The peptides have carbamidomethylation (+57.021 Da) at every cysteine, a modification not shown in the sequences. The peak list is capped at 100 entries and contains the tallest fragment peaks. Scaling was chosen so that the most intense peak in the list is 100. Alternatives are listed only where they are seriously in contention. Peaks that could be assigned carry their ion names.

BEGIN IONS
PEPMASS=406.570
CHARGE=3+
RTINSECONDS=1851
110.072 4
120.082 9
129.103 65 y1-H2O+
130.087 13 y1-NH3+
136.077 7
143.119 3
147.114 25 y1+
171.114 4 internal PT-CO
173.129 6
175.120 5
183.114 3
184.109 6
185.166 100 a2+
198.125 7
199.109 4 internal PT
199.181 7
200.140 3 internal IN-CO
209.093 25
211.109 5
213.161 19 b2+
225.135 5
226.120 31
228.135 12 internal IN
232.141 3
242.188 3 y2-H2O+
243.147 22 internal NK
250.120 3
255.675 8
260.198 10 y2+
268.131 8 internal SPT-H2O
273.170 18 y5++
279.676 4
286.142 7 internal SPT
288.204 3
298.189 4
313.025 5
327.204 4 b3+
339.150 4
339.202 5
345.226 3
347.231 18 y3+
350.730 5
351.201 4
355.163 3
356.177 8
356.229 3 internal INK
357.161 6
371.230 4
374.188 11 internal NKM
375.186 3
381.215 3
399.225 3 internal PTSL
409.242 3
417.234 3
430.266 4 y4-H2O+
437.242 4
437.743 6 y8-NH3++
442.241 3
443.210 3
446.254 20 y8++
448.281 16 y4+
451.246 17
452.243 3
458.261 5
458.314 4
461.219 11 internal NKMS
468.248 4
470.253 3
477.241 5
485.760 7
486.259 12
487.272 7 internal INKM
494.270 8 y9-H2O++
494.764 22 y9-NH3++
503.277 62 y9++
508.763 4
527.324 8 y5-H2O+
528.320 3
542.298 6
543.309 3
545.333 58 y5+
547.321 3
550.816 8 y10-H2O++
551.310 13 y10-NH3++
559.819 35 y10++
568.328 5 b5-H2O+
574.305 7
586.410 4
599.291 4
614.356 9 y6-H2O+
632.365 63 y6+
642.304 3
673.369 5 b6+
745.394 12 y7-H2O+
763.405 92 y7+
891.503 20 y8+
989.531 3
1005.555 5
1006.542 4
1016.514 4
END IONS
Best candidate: VINKMSPTSLK [0.99]
PTMs: none
Chemical formula: C53H96N14O16S
Theoretical neutral mass: 1216.6849 Da
Matched intensity: 72%
From protein: 3-hydroxyisobutyryl-CoA hydrolase, mitochondrial (HIBCH, Q6NVY1)
Position in protein: 298-308
Order not shown by the fragments: none

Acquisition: The material is from Homo sapiens. Protease used: trypsin. Ion dissociation was performed by HCD.